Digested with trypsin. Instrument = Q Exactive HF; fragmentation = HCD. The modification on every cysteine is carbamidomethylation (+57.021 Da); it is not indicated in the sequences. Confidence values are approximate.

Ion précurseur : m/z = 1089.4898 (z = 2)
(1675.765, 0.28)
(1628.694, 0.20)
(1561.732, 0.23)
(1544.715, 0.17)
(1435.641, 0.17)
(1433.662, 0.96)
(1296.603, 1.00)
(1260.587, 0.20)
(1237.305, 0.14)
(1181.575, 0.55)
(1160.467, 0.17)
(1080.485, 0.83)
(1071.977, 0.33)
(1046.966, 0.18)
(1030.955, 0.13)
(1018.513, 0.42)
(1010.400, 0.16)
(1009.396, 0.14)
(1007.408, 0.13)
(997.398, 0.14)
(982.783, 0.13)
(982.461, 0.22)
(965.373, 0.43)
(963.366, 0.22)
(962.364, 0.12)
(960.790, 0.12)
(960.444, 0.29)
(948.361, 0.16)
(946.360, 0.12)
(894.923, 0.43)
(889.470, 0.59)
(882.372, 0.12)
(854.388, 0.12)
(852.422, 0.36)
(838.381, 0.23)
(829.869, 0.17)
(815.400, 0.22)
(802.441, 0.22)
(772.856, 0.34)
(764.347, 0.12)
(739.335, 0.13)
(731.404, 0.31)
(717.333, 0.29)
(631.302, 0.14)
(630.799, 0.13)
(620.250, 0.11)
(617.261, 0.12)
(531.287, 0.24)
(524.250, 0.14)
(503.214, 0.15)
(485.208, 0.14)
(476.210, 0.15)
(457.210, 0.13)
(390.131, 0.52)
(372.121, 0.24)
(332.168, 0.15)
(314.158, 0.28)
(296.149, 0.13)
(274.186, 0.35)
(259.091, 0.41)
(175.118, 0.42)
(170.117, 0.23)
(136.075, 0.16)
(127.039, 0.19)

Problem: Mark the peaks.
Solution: 175.12 [y1 +R], 274.19 [y2 +V], 531.29 [y4 +QE], 731.40 [y6 +SL], 802.44 [y7 +A], 889.47 [y8 +S], 1018.51 [y9 +E], 1181.58 [y10 +Y], 1296.60 [y11 +D], 1433.66 [y12 +H], 717.33 [y12^2], 1561.73 [y13 +Q], 1675.77 [y14 +N], 838.38 [y14^2], 894.92 [y15^2 +L], 960.44 [y16^2 +M], 259.09 [b2 +EE], 390.13 [b3 +M], 503.21 [b4 +L], 617.26 [b5 +N], 882.37 [b7 +QH], 997.40 [b8 +D], 1160.47 [b9 +Y], 772.86 [y13-17^2], 829.87 [y14-17^2], 372.12 [b3-18], 485.21 [b4-18], 1080.49 [parent-18^2], 136.08 [Y immonium]

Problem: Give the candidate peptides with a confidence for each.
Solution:
1) EEMLNQHDYESASLQEVR - almost certain

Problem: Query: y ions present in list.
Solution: y1, y2, y4, y6, y7, y8, y9, y10, y11, y12, y13, y14, y15 and y16.